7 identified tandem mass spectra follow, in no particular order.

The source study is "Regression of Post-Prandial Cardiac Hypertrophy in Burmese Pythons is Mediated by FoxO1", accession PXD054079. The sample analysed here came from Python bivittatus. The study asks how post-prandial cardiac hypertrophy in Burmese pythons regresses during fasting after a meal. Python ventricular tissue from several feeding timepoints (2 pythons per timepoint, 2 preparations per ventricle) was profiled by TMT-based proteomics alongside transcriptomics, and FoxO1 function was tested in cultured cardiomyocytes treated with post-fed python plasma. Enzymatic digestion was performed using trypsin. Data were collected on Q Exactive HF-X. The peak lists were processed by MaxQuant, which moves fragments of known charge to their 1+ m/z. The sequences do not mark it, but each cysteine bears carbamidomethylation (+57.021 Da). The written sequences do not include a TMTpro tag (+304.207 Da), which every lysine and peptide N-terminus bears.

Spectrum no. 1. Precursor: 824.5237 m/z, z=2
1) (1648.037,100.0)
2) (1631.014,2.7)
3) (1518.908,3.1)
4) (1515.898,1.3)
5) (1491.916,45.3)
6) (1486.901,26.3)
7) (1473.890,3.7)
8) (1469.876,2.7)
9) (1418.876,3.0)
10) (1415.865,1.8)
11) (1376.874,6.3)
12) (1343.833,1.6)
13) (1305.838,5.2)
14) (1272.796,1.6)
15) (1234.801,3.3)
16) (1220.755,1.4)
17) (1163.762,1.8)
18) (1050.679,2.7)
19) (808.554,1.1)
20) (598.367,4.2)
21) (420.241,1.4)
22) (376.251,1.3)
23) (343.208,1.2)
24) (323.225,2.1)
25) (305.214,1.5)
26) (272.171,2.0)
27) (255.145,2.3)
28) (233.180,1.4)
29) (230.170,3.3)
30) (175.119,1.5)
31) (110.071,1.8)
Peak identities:
175.12	y1
272.17	y2
343.21	y3
598.37	y6
1272.80	y9
376.25	b1
808.55	b2
1050.68	b4
1163.76	b5
1234.80	b6
1305.84	b7
1376.87	b8
255.15	y2-NH3
1648.04	precursor
305.21	whole tag
Possible identities:
1. AKLELAAAPR | 90%

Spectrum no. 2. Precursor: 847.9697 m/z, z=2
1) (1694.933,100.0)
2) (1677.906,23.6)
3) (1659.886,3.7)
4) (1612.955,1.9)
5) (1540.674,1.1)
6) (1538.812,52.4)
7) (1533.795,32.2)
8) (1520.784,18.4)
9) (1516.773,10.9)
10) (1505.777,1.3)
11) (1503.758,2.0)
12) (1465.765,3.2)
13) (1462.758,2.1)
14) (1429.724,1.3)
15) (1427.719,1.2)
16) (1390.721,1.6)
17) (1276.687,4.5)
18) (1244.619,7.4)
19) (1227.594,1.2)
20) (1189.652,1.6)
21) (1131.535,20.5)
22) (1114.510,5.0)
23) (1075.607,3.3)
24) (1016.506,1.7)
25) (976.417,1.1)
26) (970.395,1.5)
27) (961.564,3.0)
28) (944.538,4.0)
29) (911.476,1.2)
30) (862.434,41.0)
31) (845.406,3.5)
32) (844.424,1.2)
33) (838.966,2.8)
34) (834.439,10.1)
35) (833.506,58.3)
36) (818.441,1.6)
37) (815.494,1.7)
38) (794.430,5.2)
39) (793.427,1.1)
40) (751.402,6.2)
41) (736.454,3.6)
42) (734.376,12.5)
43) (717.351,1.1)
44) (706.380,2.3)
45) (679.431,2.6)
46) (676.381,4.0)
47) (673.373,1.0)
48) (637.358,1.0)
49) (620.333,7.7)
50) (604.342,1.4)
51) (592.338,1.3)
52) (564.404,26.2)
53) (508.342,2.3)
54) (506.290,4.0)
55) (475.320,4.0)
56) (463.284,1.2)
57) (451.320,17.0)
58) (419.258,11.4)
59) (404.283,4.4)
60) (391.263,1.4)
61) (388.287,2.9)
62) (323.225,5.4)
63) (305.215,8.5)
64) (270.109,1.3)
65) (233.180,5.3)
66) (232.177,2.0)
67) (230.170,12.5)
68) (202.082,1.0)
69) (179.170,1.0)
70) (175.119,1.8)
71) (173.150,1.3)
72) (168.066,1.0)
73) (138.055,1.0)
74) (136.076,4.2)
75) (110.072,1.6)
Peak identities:
451.32	y1
564.40	y2
679.43	y3
736.45	y4
833.51	y5
961.56	y6
1075.61	y7
1189.65	y8
1276.69	y9
419.26	b1
506.29	b2
620.33	b3
734.38	b4
862.43	b5
1016.51	b7
1131.54	b8
1244.62	b9
815.49	y5-H2O
944.54	y6-NH3
717.35	b4-NH3
844.42	b5-H2O
845.41	b5-NH3
1114.51	b8-NH3
1227.59	b9-NH3
391.26	a1
592.34	a3
706.38	a4
834.44	a5
838.97	precursor-H2O 2+
1694.93	precursor
202.08	int. SN
270.11	int. PGD
305.22	whole tag
Possible identities:
1. NSNNQPGDLK | 99%

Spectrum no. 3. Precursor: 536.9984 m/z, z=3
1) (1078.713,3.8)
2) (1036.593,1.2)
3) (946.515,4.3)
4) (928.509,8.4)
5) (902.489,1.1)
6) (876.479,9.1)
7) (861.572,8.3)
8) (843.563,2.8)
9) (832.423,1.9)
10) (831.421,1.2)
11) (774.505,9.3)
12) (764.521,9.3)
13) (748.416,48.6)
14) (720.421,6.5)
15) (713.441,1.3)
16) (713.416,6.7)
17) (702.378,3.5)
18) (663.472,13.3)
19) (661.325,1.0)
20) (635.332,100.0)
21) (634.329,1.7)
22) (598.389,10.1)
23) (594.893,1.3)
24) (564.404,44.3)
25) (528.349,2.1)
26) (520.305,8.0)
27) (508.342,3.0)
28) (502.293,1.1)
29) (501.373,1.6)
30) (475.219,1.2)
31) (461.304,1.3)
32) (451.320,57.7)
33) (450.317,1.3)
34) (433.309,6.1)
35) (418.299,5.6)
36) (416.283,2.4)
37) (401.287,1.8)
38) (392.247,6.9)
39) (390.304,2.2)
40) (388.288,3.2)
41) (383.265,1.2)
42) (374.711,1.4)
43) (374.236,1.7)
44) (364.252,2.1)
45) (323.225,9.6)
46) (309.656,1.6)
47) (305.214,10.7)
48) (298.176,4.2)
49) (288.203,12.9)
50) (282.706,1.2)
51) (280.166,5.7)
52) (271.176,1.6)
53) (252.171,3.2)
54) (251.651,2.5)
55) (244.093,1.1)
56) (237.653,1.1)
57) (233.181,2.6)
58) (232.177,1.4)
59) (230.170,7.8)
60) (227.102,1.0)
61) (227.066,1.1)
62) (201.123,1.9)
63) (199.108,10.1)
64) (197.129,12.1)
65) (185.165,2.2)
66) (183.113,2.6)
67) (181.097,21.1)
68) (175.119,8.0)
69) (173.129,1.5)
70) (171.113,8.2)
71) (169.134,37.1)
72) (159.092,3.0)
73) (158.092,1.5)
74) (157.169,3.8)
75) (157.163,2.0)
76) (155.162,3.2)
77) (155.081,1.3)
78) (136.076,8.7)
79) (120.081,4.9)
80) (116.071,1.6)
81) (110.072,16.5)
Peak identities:
451.32	y1
564.40	y2
282.71	y2 2+
663.47	y3
764.52	y4
861.57	y5
392.25	b1
520.31	b2
635.33	b3
748.42	b4
946.52	b6
433.31	y1-H2O
843.56	y5-H2O
502.29	b2-H2O
928.51	b6-H2O
364.25	a1
720.42	a4
171.11	int. PT-CO
173.13	int. TV-CO
181.10	int. PT-H2O
183.11	int. TV-H2O
199.11	int. PT
201.12	int. TV
244.09	int. QD
280.17	int. PTV-H2O
298.18	int. PTV
305.21	whole tag
Possible identities:
1. SQDLPTVIK | 99%

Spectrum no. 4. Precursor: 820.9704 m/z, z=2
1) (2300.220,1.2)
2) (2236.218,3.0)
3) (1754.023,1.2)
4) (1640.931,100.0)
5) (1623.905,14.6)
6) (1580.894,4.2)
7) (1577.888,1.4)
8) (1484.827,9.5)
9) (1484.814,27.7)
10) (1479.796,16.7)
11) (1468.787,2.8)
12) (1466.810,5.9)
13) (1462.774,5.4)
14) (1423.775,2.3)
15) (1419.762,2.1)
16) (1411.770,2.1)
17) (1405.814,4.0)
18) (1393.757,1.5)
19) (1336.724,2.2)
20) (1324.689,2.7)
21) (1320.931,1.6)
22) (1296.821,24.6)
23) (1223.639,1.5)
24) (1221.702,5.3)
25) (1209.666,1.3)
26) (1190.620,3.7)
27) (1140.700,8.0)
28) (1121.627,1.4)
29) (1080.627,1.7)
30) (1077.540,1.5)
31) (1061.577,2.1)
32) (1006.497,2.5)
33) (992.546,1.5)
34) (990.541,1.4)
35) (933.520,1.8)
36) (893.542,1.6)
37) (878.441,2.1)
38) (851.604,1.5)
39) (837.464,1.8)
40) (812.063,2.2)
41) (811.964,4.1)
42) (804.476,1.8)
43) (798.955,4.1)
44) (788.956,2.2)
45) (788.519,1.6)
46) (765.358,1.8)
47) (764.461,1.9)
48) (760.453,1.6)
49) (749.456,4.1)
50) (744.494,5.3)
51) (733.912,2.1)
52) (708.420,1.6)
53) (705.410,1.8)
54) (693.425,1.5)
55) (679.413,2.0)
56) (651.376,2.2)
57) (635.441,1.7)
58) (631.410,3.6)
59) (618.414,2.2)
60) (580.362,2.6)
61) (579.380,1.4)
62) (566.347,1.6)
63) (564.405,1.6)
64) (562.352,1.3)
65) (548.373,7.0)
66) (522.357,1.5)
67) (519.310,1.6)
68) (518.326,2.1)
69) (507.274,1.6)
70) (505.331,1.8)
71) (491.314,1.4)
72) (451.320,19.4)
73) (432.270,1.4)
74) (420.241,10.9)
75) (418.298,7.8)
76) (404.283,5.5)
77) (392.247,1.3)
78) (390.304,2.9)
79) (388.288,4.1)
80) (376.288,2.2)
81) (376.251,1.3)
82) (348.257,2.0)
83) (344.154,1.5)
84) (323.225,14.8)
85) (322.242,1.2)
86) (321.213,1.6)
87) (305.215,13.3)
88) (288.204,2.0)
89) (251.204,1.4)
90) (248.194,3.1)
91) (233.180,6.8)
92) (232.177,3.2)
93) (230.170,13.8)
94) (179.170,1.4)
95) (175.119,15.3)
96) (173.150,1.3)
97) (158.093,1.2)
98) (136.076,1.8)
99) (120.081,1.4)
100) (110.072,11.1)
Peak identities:
451.32	y1
564.41	y2
635.44	y3
392.25	b1
507.27	b2
765.36	b4
878.44	b5
1006.50	b6
1077.54	b7
1190.62	b8
618.41	y3-NH3
811.96	precursor-H2O 2+
1640.93	precursor
305.22	whole tag
Possible identities:
1. SDEELQALK | 90%

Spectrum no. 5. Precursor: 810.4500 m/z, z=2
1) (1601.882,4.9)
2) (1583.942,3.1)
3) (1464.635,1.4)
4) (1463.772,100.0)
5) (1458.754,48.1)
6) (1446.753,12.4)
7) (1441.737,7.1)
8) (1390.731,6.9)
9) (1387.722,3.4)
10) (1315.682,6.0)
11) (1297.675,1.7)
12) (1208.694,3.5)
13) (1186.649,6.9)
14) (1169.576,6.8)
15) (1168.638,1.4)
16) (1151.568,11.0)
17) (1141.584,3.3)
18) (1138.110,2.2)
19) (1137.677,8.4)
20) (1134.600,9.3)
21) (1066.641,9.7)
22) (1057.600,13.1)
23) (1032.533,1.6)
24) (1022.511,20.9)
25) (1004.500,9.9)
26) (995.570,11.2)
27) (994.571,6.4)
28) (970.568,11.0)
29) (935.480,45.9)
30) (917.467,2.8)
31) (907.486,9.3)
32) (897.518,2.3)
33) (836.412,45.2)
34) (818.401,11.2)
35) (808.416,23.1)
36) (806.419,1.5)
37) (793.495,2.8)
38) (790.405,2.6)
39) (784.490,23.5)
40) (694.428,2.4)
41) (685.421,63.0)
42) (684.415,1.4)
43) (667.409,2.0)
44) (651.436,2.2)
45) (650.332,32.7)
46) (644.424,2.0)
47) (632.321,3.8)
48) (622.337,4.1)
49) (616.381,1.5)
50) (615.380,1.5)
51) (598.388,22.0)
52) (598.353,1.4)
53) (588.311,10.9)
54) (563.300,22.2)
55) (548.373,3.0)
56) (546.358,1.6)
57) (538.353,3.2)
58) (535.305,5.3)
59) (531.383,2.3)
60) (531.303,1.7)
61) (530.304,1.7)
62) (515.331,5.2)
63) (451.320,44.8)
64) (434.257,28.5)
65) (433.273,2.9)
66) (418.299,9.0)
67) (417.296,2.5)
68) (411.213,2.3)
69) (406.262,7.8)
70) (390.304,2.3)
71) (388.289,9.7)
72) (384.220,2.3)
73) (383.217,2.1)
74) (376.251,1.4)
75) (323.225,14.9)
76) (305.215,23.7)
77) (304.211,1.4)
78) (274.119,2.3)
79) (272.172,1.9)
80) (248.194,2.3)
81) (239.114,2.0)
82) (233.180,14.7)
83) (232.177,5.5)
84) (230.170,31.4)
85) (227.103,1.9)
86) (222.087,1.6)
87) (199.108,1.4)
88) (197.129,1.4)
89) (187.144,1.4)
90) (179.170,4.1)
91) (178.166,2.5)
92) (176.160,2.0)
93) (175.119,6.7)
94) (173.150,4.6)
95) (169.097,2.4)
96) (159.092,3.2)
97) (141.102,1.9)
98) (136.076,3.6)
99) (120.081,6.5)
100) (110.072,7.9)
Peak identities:
451.32	y1
598.39	y2
685.42	y3
784.49	y4
970.57	y5
1057.60	y6
1186.65	y7
434.26	b1
563.30	b2
650.33	b3
836.41	b4
935.48	b5
1022.51	b6
1169.58	b7
667.41	y3-H2O
1168.64	y7-H2O
632.32	b3-H2O
818.40	b4-H2O
917.47	b5-H2O
1004.50	b6-H2O
1151.57	b7-H2O
406.26	a1
535.31	a2
622.34	a3
808.42	a4
907.49	a5
1141.58	a7
274.12	int. SW
120.08	imm. F
159.09	imm. W
305.22	whole tag
Possible identities:
1. EESWVSFK | 99%

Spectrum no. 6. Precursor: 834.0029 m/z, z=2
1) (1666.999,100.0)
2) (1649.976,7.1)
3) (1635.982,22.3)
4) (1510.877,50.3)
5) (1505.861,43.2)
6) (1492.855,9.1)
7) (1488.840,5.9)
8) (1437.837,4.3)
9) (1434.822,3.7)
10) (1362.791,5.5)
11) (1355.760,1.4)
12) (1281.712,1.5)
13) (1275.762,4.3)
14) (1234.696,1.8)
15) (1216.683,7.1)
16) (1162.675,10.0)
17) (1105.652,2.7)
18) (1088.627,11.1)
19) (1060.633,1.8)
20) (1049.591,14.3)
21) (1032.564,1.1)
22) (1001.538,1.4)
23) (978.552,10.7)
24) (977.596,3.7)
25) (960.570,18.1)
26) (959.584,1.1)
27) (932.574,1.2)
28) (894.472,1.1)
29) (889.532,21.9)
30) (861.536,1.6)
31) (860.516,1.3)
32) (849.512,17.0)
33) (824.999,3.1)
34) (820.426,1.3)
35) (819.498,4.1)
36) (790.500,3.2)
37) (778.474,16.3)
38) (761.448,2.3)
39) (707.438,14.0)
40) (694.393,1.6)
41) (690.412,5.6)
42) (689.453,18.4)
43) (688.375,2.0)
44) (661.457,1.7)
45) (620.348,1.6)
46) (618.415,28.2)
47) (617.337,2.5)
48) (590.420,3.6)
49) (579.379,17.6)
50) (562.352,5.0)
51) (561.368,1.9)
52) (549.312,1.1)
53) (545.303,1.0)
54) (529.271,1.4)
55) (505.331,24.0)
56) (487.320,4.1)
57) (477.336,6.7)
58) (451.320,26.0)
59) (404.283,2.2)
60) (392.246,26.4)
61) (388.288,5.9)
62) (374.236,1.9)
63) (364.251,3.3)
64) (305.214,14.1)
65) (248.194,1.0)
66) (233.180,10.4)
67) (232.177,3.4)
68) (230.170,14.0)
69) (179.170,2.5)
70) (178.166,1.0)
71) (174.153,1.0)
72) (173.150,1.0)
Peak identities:
451.32	y1
579.38	y2
707.44	y3
778.47	y4
849.51	y5
978.55	y6
1049.59	y7
1162.68	y8
1275.76	y9
392.25	b1
505.33	b2
618.42	b3
689.45	b4
889.53	b6
960.57	b7
1088.63	b8
1216.68	b9
561.37	y2-H2O
562.35	y2-NH3
690.41	y3-NH3
761.45	y4-NH3
1032.56	y7-NH3
487.32	b2-H2O
364.25	a1
477.34	a2
590.42	a3
661.46	a4
861.54	a6
932.57	a7
1060.63	a8
825.00	precursor-H2O 2+
1667.00	precursor
305.21	whole tag
Possible identities:
1. SILAEAAQQK | 99%

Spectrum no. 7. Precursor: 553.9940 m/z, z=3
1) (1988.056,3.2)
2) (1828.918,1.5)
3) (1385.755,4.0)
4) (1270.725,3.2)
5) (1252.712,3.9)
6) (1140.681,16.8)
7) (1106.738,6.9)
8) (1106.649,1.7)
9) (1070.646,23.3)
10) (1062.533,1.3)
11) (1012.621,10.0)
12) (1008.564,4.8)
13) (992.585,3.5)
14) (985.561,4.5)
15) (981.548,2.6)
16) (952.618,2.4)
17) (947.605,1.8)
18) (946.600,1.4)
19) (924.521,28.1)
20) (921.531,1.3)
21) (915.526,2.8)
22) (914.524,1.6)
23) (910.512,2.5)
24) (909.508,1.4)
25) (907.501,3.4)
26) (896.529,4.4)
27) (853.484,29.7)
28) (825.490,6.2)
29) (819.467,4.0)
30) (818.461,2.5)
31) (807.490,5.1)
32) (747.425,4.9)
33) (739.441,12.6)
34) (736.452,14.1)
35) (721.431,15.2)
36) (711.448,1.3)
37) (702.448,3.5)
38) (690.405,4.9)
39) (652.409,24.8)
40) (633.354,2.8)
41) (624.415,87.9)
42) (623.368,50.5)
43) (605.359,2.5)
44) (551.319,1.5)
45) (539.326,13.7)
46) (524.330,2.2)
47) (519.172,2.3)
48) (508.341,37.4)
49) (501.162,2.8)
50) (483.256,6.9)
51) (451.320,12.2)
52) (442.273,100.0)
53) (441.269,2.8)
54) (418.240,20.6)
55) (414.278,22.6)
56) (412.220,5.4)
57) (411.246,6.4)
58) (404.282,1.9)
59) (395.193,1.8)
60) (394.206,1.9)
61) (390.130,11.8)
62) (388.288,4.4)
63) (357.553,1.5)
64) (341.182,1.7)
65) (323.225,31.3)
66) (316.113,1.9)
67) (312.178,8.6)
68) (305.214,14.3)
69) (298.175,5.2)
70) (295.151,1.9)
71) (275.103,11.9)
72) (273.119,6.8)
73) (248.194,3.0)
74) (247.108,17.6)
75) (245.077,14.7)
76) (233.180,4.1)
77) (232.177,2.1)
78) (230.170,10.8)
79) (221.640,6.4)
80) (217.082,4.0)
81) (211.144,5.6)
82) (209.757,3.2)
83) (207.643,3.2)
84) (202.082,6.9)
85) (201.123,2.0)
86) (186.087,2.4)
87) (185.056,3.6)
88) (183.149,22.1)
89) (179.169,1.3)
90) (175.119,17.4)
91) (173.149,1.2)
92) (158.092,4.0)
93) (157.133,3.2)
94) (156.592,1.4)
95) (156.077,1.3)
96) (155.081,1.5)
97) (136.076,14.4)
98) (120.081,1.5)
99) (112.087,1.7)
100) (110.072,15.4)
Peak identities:
451.32	y1
508.34	y2
623.37	y3
736.45	y4
807.49	y5
921.53	y6
1008.56	y7
442.27	b1
221.64	b1 2+
539.33	b2
652.41	b3
739.44	b4
853.48	b5
924.52	b6
605.36	y3-H2O
721.43	b4-H2O
418.24	b5-H2O 2+
907.50	b6-NH3
414.28	a1
624.42	a3
711.45	a4
825.49	a5
896.53	a6
158.09	int. NA-CO
183.15	int. PI-CO
186.09	int. NA
201.12	int. IS
202.08	int. SN
211.14	int. PI
273.12	int. SNA
298.18	int. PIS
412.22	int. PISN
483.26	int. PISNA
110.07	imm. H
305.21	whole tag
Possible identities:
1. HPISNAIDGK | 99%